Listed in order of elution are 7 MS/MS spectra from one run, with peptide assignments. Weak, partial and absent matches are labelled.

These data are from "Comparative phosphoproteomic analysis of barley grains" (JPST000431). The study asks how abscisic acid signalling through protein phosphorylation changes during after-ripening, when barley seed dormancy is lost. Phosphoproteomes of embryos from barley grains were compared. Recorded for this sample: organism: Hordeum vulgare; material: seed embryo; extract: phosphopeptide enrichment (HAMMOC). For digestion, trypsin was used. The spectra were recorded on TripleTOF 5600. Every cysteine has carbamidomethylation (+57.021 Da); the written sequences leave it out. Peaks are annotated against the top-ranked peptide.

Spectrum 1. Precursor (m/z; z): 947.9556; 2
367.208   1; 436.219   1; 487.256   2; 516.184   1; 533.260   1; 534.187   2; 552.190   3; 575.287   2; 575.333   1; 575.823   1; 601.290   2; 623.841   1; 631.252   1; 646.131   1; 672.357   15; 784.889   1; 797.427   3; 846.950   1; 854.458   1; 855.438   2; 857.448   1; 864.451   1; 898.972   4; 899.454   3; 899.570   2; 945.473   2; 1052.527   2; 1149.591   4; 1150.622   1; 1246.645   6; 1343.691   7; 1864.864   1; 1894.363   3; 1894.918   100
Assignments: 487.256 y(5)+, 797.427 y(8)+ +PVN, 854.458 y(9)+ +G, 1149.591 y(12)+ +PPT, 1246.645 y(13)+ +P, 623.841 y(13)++, 1343.691 y(14)+ +P, 672.357 y(14)++, 534.187 b(5)-H2O+, 631.252 b(6)-H2O+, 898.972 precursor-H3PO4++
Hits:
  LPSSS(ph)PPPPTGPVNPASGR | 0.40
  LPS(ph)SSPPPPTGPVNPASGR | 0.30
  LPSS(ph)SPPPPTGPVNPASGR | 0.15

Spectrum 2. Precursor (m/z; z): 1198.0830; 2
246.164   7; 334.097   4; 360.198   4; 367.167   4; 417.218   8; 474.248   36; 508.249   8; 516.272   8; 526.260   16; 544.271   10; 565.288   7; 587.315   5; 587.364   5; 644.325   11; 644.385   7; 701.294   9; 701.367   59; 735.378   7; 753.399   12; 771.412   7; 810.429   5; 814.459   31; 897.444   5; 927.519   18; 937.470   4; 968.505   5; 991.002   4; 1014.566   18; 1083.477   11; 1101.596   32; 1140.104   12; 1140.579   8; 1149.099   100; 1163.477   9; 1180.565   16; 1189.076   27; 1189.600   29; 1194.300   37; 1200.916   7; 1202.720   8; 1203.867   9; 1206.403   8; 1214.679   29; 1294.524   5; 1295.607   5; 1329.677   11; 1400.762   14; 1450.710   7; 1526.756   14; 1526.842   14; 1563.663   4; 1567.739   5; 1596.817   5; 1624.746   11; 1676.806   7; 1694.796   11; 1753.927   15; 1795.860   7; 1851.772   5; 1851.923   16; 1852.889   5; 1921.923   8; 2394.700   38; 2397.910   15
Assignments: 360.198 y(3)+ +NAR, 417.218 y(4)+ +G, 474.248 y(5)+ +G, 587.315 y(6)+ +L, 701.367 y(8)+ +GG, 814.459 y(9)+ +L, 927.519 y(10)+ +L, 1014.566 y(11)+ +S, 1101.596 y(12)+ +S, 1214.679 y(13)+ +L, 1400.762 y(15)+ +AD, 1567.739 y(16)+ +S(ph), 1624.746 y(17)+ +G, 544.271 b(7)+, 1694.796 b(19)+, 1921.923 b(22)+ +GGL, 735.378 y(16)-H3PO4++, 1753.927 y(20)-H3PO4+, 526.260 b(7)-H2O+, 753.399 b(10)-H2O+, 897.444 b(12)-H3PO4+, 1163.477 b(14)-H2O+, 1596.817 b(19)-H3PO4+, 1676.806 b(19)-H2O+, 1149.099 precursor-H3PO4++, 1189.076 precursor-H2O++
Hits:
  AGSTGGLGGLGS(ph)ADLSSLLGGLGGNAR | 0.99
Mods: phosphorylation on S12 | Residues the ladder does not order: A1-L7, G8-L10, A13-D14, N25-R27

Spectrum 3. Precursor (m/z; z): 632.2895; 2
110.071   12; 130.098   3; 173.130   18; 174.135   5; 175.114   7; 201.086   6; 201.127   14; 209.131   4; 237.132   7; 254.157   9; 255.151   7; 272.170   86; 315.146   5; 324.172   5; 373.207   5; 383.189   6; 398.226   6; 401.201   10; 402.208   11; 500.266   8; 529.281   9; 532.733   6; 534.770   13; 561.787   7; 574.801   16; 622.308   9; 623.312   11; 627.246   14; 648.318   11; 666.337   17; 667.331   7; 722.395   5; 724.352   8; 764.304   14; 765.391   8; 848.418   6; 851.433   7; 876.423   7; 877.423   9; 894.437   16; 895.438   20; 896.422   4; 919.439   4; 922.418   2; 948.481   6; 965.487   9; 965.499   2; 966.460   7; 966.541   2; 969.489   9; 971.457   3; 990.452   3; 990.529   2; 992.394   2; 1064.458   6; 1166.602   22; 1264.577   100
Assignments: 272.170 y(2)+ +PR, 627.246 y(5)+ +STS(ph), 764.304 y(6)+ +H, 201.127 b(2)+ +SL, 401.201 b(4)+ +AE, 500.266 b(5)+ +V, 724.352 b(7)+ +HS, 992.394 b(9)+ +TS(ph), 254.157 y(2)-H2O+, 529.281 y(5)-H3PO4+, 666.337 y(6)-H3PO4+, 765.391 y(7)-H3PO4+, 965.487 y(9)-H3PO4+, 383.189 b(4)-H2O+, 894.437 b(9)-H3PO4+, 173.130 a(2)+, 373.207 a(4)+, 110.071 H immonium
Hits:
  SLAEVHSTS(ph)PR | 0.95
Mods: phosphorylation on S9 | Residues the ladder does not order: S1-L2, A3-E4, T8-S9, P10-R11

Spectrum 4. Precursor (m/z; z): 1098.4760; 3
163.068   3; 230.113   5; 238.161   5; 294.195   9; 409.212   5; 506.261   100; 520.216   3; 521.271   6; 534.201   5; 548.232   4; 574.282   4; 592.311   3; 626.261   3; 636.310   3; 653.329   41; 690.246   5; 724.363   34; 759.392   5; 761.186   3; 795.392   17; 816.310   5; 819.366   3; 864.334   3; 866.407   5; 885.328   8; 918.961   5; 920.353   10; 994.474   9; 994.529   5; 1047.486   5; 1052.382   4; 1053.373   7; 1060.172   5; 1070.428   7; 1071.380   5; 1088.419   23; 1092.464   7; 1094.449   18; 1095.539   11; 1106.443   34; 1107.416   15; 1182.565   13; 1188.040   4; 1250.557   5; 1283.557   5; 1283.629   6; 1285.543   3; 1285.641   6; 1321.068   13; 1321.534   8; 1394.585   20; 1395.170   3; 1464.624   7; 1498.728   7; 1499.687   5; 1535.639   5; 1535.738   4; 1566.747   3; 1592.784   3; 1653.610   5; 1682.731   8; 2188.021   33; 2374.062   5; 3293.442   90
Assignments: 409.212 y(3)+ +DFK, 506.261 y(4)+ +P, 653.329 y(5)+ +F, 724.363 y(6)+ +A, 795.392 y(7)+ +A, 1095.539 y(10)+ +TQA, 1182.565 y(11)+ +S, 1283.629 y(12)+ +T, 1498.728 y(14)+ +SQ, 918.961 y(18)++, 2188.021 y(21)+ +PSS(ph), 2374.062 y(22)+ +W, 534.201 b(5)+, 920.353 b(9)+, 1106.443 b(10)+ +W, 636.310 y(5)-NH3+, 816.310 b(8)-NH3+, 1088.419 b(10)-H2O+, 1092.464 precursor-H2O+++, 3293.442 precursor+, 230.113 internal-QT
Hits:
  SSTEEANNSWPSS(ph)PVAASQTSTQAAAFPDFK | 0.70
  SSTEEANNSWPS(ph)SPVAASQTSTQAAAFPDFK | 0.15

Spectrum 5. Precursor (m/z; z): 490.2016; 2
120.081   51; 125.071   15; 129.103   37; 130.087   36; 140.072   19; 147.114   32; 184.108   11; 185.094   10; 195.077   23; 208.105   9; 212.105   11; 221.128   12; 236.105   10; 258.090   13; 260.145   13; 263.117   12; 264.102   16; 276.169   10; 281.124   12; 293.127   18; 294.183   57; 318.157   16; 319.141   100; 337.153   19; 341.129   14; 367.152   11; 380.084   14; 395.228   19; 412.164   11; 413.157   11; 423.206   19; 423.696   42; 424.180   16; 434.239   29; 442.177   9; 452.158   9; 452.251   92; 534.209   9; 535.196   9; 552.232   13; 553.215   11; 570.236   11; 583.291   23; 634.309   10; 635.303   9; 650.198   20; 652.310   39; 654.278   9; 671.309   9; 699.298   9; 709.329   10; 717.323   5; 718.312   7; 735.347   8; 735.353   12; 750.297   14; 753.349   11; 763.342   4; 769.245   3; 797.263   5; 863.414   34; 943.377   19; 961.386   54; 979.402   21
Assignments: 147.114 y(1)+ +K, 294.183 y(2)+ +F, 395.228 y(3)+ +T, 452.251 y(4)+ +G, 583.291 y(5)+ +M, 750.297 y(6)+ +S(ph), 129.103 y(1)-H2O+, 130.087 y(1)-NH3+, 276.169 y(2)-H2O+, 434.239 y(4)-H2O+, 652.310 y(6)-H3PO4+, 753.349 y(7)-H3PO4+, 212.105 b(2)-H2O+, 380.084 b(3)-NH3+, 979.402 precursor+, 120.081 F immonium
Hits:
  QTS(ph)MGTFK | 0.95
Mods: phosphorylation on S3 | Residues the ladder does not order: Q1-T2

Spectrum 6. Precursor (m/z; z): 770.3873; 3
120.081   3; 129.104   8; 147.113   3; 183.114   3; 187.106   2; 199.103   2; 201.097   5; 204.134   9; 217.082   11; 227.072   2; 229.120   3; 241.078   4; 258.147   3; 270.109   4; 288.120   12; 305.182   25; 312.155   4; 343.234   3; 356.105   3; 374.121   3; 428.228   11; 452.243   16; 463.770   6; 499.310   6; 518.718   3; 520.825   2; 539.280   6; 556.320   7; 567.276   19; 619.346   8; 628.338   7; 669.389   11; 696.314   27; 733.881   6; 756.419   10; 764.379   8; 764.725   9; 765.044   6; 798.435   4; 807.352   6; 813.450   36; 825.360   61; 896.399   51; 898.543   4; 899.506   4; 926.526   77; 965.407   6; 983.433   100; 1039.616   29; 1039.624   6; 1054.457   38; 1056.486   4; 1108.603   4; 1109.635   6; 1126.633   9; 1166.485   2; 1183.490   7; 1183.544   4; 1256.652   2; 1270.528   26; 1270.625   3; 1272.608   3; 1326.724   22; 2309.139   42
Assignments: 147.113 y(1)+ +K, 204.134 y(2)+ +G, 305.182 y(3)+ +T, 452.243 y(4)+ +F, 567.276 y(5)+ +D, 696.314 y(6)+ +E, 825.360 y(7)+ +E, 896.399 y(8)+ +A, 983.433 y(9)+ +S, 1054.457 y(10)+ +A, 1183.490 y(11)+ +E, 1270.528 y(12)+ +S, 556.320 b(5)+, 669.389 b(6)+ +L, 756.419 b(7)+ +S, 813.450 b(8)+ +G, 926.526 b(9)+ +L, 463.770 b(9)++, 1039.616 b(10)+ +L, 1126.633 b(11)+ +S, 628.338 b(12)++ +E, 1326.724 b(13)+ +A, 187.106 y(2)-NH3+, 807.352 y(7)-H2O+, 965.407 y(9)-H2O+, 1166.485 y(11)-NH3+, 539.280 b(5)-NH3+, 1109.635 b(11)-NH3+, 619.346 b(12)-H2O++, 733.881 b(15)-H2O++, 764.379 precursor-H2O+++, 764.725 precursor-NH3+++, 2309.139 precursor+, 217.082 internal-SE, 229.120 internal-LD, 270.109 internal-SEA-H2O, 288.120 internal-SEA, 356.105 internal-EED-H2O, 374.121 internal-EED, 120.081 F immonium
Hits:
  KLDAQLSGLLSEASAEEDFTGK | 0.99
Mods: none | Residues the ladder does not order: K1-Q5

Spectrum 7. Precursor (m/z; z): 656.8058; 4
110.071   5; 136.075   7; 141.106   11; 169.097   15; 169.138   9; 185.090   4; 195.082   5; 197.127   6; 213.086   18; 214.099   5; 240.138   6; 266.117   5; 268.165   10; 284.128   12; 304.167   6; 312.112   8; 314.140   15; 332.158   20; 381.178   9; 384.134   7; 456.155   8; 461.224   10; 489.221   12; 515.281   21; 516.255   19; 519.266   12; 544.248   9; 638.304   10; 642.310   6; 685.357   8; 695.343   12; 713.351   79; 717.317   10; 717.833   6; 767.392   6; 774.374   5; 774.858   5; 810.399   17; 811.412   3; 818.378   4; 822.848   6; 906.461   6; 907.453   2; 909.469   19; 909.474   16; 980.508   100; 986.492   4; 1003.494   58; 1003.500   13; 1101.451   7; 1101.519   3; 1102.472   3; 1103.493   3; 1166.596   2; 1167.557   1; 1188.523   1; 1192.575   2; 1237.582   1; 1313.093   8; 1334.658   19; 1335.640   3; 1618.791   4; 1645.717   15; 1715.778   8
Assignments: 515.281 y(5)+, 1101.451 y(11)+, 822.848 y(16)++, 642.310 b(7)+, 713.351 b(8)+ +A, 810.399 b(9)+ +P, 909.469 b(10)+ +V, 980.508 b(11)+ +A, 1192.575 b(13)+ +PD, 1003.494 y(11)-H3PO4+, 1237.582 y(13)-H3PO4+, 1334.658 y(14)-H3PO4+, 907.453 y(19)-H3PO4++, 1166.596 y(25)-H3PO4++, 314.140 b(3)-H2O+, 695.343 b(8)-H2O+, 169.097 internal-AP, 185.090 internal-PD-CO, 197.127 internal-PV, 213.086 internal-PD, 268.165 internal-APV, 332.158 internal-PAY, 381.178 internal-APDP, 110.071 H immonium, 136.075 Y immonium
Hits:
  GHHGPVGAPVAPDPAYPAS(ph)GGHPAAEK | 0.90
Mods: phosphorylation on S19 | Residues the ladder does not order: G1-G7, P12-D13, P14-Y16, P17-H22, P23-K27